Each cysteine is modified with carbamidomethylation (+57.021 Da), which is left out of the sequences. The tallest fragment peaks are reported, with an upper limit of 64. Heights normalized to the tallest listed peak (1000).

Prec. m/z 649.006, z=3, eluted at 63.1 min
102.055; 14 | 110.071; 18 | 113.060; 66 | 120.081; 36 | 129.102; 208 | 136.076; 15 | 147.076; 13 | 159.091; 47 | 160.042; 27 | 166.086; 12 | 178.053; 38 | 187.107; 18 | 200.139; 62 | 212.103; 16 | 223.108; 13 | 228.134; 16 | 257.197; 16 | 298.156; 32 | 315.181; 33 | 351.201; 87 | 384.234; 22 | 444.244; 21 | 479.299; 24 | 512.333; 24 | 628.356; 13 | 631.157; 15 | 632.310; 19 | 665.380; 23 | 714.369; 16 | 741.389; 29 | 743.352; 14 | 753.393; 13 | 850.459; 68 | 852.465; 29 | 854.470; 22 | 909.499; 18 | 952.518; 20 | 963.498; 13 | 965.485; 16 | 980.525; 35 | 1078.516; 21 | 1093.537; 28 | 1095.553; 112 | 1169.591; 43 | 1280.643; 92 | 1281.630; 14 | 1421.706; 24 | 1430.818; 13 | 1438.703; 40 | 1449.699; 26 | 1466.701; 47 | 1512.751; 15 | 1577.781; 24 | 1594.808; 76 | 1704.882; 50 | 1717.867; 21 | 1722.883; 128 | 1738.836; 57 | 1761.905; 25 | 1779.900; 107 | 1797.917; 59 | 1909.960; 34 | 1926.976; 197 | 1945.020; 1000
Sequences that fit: {"NIRKPNEGADGQWKKGF": 0.99}
PTMs: none
Chemical formula: C86H133N27O25
Calculated monoisotopic mass: 1943.9966 Da
Backbone bonds with an ion: 12 of 16
Protein: SERPINE1 mRNA-binding protein 1 (Serbp1, Q9CY58)
Residues: 306-322
Neutral mass: 1943.996 Da
Order not shown by the fragments: N1-I2, P5-E7, G11-Q12
Identified fragments:
| m/z | ion |
|---|---|
| 102.06 | imm E |
| 120.08 | imm F |
| 159.09 | imm W |
| 166.09 | y1 |
| 200.14 | a2 |
| 223.11 | y2 |
| 228.13 | b2 |
| 351.20 | y3 |
| 384.23 | b3 |
| 479.30 | y4 |
| 512.33 | b4 |
| 632.31 | b12-NH3(2+) |
| 665.38 | y5 |
| 850.46 | y7 |
| 852.47 | b7 |
| 909.50 | b8 |
| 963.50 | b9-NH3 |
| 965.49 | y8 |
| 980.53 | b9 |
| 1078.52 | b10-NH3 |
| 1093.54 | y10 |
| 1095.55 | b10 |
| 1280.64 | b12 |
| 1449.70 | b13-NH3 |
| 1466.70 | b13 |
| 1577.78 | b14-NH3 |
| 1594.81 | b14 |
| 1704.88 | b15-H2O |
| 1717.87 | y15 |
| 1722.88 | b15 |
| 1761.91 | b16-H2O |
| 1779.90 | b16 |

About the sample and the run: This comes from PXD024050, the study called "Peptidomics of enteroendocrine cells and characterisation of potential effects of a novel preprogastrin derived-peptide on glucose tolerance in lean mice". The sample was obtained from Mus musculus. Digestion protocol: none (no protease). Recorded on Q Exactive.